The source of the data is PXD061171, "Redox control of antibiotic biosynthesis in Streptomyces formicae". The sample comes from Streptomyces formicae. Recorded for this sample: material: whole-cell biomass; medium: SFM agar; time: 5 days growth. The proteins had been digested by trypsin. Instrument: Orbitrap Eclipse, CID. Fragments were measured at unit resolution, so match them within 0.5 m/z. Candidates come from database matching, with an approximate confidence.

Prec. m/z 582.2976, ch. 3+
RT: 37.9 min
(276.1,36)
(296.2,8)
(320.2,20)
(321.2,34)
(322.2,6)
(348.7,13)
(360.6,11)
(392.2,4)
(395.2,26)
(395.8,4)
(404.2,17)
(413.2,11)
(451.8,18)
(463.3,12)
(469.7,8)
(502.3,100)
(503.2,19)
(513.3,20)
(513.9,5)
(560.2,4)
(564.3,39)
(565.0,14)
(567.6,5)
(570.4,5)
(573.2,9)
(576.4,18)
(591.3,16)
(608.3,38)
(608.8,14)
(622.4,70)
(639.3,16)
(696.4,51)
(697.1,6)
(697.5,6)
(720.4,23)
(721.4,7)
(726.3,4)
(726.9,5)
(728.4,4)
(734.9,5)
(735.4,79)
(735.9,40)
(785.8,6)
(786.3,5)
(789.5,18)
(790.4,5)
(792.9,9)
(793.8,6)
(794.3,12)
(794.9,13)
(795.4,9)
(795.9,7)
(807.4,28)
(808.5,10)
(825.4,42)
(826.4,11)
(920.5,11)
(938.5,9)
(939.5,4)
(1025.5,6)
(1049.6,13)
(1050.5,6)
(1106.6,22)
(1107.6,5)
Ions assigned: 276.1 -> y2+, 296.2 -> b3++, 320.2 -> y5++, 348.7 -> y6++, 360.6 -> b4++, 392.2 -> b1+, 404.2 -> y7-H2O++ or b5++, 413.2 -> y7++, 451.8 -> b6-H2O++, 463.3 -> b2+, 469.7 -> y8++, 502.3 -> y4+, 503.2 -> y4+ iso1, 513.3 -> y9++, 573.2 -> b3-H2O+, 576.4 -> precursor-H2O+++, 591.3 -> b3+, 622.4 -> b9++, 639.3 -> y5+, 696.4 -> y6+, 720.4 -> b4+, 721.4 -> b4+ iso1, 735.4 -> b11++, 789.5 -> b5-H2O+, 807.4 -> b5+, 808.5 -> b5+ iso1, 825.4 -> y7+, 826.4 -> y7+ iso1, 920.5 -> b6+, 938.5 -> y8+, 939.5 -> y8+ iso1, 1025.5 -> y9+, 1049.6 -> b7+, 1050.5 -> b7+ iso1, 1106.6 -> b8+, 1107.6 -> b8+ iso1
Likeliest peptide: (tmtpro)-SAQESLEGHPETR
Probability correct: 0.99
Monoisotopic mass: 1743.8712 Da
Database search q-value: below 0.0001
Protein match: Putative transcriptional regulator (KY5_3559c, A0A291QAQ6)
Protein's organism: Streptomyces formicae
Neutral mass: 1743.871 Da
Residues the ladder does not order: P10-E11, T12-R13